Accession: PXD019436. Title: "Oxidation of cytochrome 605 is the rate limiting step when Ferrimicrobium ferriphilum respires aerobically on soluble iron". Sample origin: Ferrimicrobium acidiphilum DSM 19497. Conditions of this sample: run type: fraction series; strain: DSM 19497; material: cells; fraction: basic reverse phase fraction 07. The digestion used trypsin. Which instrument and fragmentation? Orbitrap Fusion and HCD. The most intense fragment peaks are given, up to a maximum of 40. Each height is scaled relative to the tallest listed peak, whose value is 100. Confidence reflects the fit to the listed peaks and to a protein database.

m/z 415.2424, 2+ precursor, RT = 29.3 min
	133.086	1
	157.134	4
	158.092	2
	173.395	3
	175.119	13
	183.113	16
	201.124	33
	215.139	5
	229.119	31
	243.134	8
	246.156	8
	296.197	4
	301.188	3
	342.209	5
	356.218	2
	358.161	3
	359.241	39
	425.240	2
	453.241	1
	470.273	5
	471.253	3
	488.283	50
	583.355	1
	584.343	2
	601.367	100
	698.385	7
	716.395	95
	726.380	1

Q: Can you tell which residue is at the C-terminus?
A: Arginine, i.e. R.

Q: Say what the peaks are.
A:
- y1-NH3, 158.092
- y1, 175.119
- a2, 201.124
- internal LE-CO, 215.139
- b2, 229.119
- internal LE, 243.134
- y2, 246.156
- y5++, 301.188
- internal LEL, 356.218
- internal DLE, 358.161
- y3, 359.241
- y4-H2O, 470.273
- y4, 488.283
- y5-H2O, 583.355
- y5-NH3, 584.343
- y5, 601.367
- y6-H2O, 698.385
- y6, 716.395

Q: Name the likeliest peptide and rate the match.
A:
1. LDLELAR (0.99)

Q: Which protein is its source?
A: Aspartokinase (ask, A0A0D8FUD5), residues 300 to 306.

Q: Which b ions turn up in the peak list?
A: b2.

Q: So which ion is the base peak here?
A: m/z 601.367 is assigned as y5, that is, the last 5 residues (LELAR), charge 1+.